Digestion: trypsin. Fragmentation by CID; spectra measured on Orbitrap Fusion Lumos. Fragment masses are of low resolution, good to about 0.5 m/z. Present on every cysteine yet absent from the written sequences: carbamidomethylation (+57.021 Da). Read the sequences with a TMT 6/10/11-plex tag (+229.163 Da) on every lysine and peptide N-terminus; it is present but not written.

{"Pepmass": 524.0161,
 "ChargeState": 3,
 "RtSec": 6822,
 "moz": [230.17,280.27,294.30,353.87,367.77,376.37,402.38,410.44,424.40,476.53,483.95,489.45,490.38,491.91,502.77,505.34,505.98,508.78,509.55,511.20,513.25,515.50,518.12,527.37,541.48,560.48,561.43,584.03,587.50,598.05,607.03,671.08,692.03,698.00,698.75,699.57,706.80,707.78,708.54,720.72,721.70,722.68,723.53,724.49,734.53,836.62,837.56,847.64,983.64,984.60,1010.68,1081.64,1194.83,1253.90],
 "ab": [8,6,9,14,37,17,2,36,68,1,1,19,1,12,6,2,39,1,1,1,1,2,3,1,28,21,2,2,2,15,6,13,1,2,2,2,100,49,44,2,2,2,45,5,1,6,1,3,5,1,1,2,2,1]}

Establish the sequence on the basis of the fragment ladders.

The neutral mass of the precursor (m/z 524.0161, 3+) is 1569.026 Da.

The y ions, taken from the C-terminus, build up from water plus a proton (19.018):
y1 376.37: +357.35 = K(+229.16)
y2 489.45: +113.08 = L/I
y3 560.48: +71.03 = A
y4 723.53: +163.05 = Y
y5 836.62: +113.09 = L/I
y6 983.64: +147.02 = F
From the last y ion to the intact peptide (MH+): 586.39 = K(+229.16) with the terminal +229.16

The b series goes from the N-terminus, and its starting value is a proton (1.007):
b1 587.50: +586.49 = K(+229.16) with the terminal +229.16
b2 734.53: +147.03 = F
b3 847.64: +113.11 = L/I
b4 1010.68: +163.04 = Y
b5 1081.64: +70.96 = A
b6 1194.83: +113.19 = L/I
From the final b ion to the whole peptide (MH+ minus water): 357.19 = K(+229.16)

The matched peptide reads KFIYALK and has a calculated mass of 1569.026 Da. The steps do not tell L from I, so the letters chosen there are not shown by the ladders.

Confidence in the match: 99%
Peak assignments: 376.37 y1, 489.45 y2, 560.48 y3, 723.53 y4, 836.62 y5, 983.64 y6, 587.50 b1, 294.30 b1 2+, 734.53 b2, 367.77 b2 2+, 847.64 b3, 424.40 b3 2+, 1010.68 b4, 505.98 b4 2+, 1081.64 b5, 541.48 b5 2+, 1194.83 b6, 598.05 b6 2+, 518.12 p-H2O 3+, 490.38 y2 13C, 561.43 y3 13C, 724.49 y4 13C, 837.56 y5 13C, 984.60 y6 13C